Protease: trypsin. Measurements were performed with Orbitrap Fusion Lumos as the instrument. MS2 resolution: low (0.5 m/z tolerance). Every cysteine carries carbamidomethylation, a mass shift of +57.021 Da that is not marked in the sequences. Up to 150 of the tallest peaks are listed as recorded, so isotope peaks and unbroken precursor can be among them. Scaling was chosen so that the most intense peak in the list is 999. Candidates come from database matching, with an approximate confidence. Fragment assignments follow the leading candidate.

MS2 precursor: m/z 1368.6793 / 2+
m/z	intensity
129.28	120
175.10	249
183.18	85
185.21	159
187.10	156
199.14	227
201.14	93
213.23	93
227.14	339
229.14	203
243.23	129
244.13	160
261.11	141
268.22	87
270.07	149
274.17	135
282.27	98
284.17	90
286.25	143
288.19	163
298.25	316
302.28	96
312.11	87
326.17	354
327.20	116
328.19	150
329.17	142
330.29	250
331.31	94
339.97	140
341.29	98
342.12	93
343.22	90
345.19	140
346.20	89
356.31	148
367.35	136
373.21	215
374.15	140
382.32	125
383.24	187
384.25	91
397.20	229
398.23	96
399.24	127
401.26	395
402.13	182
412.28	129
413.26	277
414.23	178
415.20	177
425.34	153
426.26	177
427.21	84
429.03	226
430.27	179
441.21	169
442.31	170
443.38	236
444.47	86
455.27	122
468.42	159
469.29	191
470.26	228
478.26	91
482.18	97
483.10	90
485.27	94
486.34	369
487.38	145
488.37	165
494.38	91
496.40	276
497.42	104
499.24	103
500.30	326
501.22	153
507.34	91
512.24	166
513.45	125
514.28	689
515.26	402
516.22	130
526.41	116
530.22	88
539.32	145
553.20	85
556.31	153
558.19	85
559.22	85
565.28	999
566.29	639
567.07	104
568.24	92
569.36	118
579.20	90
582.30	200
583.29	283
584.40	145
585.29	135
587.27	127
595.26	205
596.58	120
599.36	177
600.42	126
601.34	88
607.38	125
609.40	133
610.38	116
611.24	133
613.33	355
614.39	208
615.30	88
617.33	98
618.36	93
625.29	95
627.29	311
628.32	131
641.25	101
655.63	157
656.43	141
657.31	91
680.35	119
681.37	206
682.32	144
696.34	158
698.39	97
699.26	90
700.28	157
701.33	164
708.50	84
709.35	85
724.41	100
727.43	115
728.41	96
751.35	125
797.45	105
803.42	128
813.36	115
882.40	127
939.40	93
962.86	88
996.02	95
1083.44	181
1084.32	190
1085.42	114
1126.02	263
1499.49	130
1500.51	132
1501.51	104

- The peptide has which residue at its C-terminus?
  Arginine, i.e. R.

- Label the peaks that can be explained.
  y5 (565.28); b5 (514.28); a5 (486.34); b2 (227.14); b3 (298.25); b6 (627.29); y1 (175.10); a2 (199.14); y10 (1083.44); a6 (599.36); y3-NH3 (328.19); y3 (345.19); y2 (274.17); b6-H2O (609.40); b6 M+1 (628.32); y8 (882.40); b4 (399.24); y6 (680.35); b8 (813.36); a7 (698.39); b7-H2O (708.50)

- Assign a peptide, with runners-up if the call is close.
  1. ILATDIVSPLDVPGFDNSAMDGYAVR (99%)

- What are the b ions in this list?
  b2, b3, b4, b5, b6 and b8.

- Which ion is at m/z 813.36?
  For m/z 813.36, the assignment is b8: the first 8 residues (ILATDIVS), charge 1+.

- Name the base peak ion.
  The ion y5 gives the peak at m/z 565.28; it corresponds to the last 5 residues (GYAVR), charge 1+.

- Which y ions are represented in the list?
  y1, y2, y3, y5, y6, y8 and y10.